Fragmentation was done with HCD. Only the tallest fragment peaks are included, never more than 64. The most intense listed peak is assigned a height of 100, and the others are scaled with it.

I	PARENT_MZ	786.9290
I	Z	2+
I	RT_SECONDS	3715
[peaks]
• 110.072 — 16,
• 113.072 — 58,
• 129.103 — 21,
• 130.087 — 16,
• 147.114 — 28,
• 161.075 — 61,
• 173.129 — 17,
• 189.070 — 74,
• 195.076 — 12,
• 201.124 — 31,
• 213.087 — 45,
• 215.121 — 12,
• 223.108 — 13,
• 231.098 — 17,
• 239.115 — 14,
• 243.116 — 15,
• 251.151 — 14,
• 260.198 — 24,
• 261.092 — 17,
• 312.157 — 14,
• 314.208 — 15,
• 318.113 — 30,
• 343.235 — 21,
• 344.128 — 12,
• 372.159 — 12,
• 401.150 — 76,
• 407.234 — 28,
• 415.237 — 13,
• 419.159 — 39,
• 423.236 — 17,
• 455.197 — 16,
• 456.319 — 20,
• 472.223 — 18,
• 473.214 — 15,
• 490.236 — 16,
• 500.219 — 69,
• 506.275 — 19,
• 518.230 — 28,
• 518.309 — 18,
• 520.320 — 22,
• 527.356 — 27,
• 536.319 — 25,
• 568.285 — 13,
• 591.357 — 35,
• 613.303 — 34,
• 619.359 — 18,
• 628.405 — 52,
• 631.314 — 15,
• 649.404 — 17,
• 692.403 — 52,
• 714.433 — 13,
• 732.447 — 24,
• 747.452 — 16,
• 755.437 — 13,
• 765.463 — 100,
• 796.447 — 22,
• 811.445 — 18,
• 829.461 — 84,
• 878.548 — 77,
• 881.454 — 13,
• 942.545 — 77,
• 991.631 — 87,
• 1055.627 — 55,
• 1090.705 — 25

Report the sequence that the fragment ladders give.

A neutral mass of 1571.843 Da follows from the precursor at m/z 786.9290 with charge 2+.

y ladder (C-terminus first), start = water + proton (19.018):
y1 147.114: +128.096 = K
y2 260.198: +113.084 = L/I
y3 407.234: +147.036 = M(+15.99)
y4 520.320: +113.086 = L/I
y5 591.357: +71.037 = A
y6 692.403: +101.046 = T
y7 829.461: +137.058 = H
y8 942.545: +113.084 = L/I
y9 1055.627: +113.082 = L/I
MH+ - last y ion: 517.22 = an unresolved gap

b series, read from the N-terminus, beginning at a proton (1.007):
b2 189.070: +188.063 = a gap consistent with G + M, or S + T
b3 318.113: +129.043 = E
b4 419.159: +101.046 = T
b5 518.230: +99.071 = V
b6 631.314: +113.084 = L/I
b8 881.454: +250.140 = a gap consistent with H + L/I

That gives <188.063>ETVLLHTALM(ox)LK; these steps do not settle the rest. Any L could be I.

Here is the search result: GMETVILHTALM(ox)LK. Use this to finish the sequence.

Gap 188.063 -> GM (188.062)
Calculated mass 1571.842 Da; observed 1571.843 Da.

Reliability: firm
Ion assignments:
H immonium 110.07
y1-H2O 129.10
y1-NH3 130.09
y1 147.11
a2 161.08
internal TV-CO 173.13
b2 189.07
internal TV 201.12
internal ET-H2O 213.09
internal ET 231.10
internal HT 239.12
internal LH 251.15
y2 260.20
internal ME 261.09
internal TVI 314.21
b3 318.11
y3-CH4SO 343.24
b4-H2O 401.15
y3 407.23
y7^2 415.24
b4 419.16
internal LHTA 423.24
y4-CH4SO 456.32
a5 490.24
b5-H2O 500.22
b5 518.23
y4 520.32
y5-CH4SO 527.36
y5 591.36
b6-H2O 613.30
y6-CH4SO 628.41
b6 631.31
y6 692.40
y7-CH4SO 765.46
y7-H2O 811.45
y7 829.46
y8-CH4SO 878.55
b8 881.45
y8 942.55
y9-CH4SO 991.63
y9 1055.63
y10-CH4SO 1090.71